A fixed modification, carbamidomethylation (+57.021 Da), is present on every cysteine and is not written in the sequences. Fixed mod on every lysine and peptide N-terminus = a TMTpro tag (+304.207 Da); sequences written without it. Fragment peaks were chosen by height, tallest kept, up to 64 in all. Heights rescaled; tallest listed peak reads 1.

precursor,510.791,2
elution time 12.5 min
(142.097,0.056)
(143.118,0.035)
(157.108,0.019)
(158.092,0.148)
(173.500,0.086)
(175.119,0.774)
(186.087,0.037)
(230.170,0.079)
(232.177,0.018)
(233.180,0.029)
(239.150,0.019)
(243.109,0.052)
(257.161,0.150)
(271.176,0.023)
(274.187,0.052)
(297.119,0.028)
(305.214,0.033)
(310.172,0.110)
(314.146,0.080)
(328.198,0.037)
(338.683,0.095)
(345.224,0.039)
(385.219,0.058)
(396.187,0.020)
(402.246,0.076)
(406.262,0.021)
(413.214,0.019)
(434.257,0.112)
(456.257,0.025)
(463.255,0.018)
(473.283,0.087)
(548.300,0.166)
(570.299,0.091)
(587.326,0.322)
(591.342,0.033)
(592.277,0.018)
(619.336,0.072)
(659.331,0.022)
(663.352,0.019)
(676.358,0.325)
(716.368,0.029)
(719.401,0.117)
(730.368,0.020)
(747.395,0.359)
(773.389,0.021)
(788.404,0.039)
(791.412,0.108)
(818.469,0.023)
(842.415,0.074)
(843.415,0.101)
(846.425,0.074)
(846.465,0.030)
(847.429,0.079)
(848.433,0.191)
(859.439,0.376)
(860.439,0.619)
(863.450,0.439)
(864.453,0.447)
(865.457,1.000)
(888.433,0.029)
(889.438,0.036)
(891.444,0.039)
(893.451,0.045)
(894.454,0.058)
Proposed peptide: ENAGAVR - very strong
Elemental formula: C36[13C]7H74N12[15N]2O14
Theoretical neutral mass: 1019.5684 Da
Share of listed intensity explained: 43%
Backbone bonds with an ion: 6 of 6
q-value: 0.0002
Residues the ladder does not order: none
Explained peaks: 175.119 is y1+; 747.395 is b5+; 676.358 is b4+; 587.326 is y6+; 548.300 is b2+; 257.161 is y2-NH3+; 158.092 is y1-NH3+; 719.401 is a5+; 434.257 is b1+; 570.299 is y6-NH3+; 473.283 is y5+; 314.146 is int(NAGA); 402.246 is y4+; 619.336 is b3+; 385.219 is y4-NH3+; 243.109 is int(NAG); 274.187 is y2+; 345.224 is y3+; 328.198 is y3-NH3+; 305.214 is cleaved tag; 591.342 is a3+; 846.465 is b6+; 456.257 is y5-NH3+; 818.469 is a6+; 659.331 is b4-NH3+; 406.262 is a1+; 730.368 is b5-NH3+; 157.108 is y1-H2O+

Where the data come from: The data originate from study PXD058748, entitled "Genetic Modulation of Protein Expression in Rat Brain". Origin (species): Rattus norvegicus. The sample: material: whole brain. Digestion protease: trypsin. Spectra were acquired by HCD fragmentation; the instrument was Orbitrap Fusion.